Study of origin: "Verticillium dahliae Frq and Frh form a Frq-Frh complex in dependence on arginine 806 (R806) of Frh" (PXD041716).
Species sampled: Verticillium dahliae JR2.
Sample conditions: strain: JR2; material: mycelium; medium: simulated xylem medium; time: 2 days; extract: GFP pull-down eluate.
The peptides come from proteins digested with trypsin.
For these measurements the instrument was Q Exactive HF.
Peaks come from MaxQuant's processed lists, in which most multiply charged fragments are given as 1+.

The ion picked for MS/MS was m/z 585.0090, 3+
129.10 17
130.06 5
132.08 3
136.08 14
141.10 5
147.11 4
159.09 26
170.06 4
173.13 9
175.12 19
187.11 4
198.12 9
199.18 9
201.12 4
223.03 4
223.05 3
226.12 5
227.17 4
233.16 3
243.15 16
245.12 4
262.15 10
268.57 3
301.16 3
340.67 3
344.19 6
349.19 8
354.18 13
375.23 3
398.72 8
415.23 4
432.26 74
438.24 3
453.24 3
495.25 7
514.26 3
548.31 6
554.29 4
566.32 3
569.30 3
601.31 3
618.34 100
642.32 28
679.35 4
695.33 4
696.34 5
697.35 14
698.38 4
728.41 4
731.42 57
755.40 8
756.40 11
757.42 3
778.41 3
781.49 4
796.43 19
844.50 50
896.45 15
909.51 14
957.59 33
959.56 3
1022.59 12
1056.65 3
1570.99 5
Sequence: [Carbamidomethyl]-GKTPQQVLLLWGLSR
Reliability: 50%
Alternative assignments: GK[Carbamidomethyl]TPQQVLLLWGLSR, 20%
Same sequence; the site is what is uncertain.
Observed mass: 1752.005 Da
Fragment matches (top candidate):
| m/z | ion |
|---|---|
| 175.12 | y1 +R |
| 262.15 | y2 +S |
| 375.23 | y3 +L |
| 432.26 | y4 +G |
| 618.34 | y5 +W |
| 731.42 | y6 +L |
| 844.50 | y7 +L |
| 957.59 | y8 +L |
| 1056.65 | y9 +V |
| 243.15 | b2 +[Carbamidomethyl]-GK |
| 344.19 | b3 +T |
| 569.30 | b5 +PQ |
| 697.35 | b6 +Q |
| 349.19 | b6^2 |
| 796.43 | b7 +V |
| 398.72 | b7^2 |
| 909.51 | b8 +L |
| 1022.59 | b9 +L |
| 245.12 | y2-17 |
| 415.23 | y4-17 |
| 601.31 | y5-17 |
| 301.16 | y5-17^2 |
| 226.12 | b2-17 |
| 679.35 | b6-18 |
| 340.67 | b6-17^2 |
| 778.41 | b7-18 |
| 173.13 | internal LS-28 |
| 199.18 | internal LL-28 |
| 201.12 | internal LS |
| 227.17 | internal LL |
| 354.18 | internal PQQ |
| 159.09 | imm W |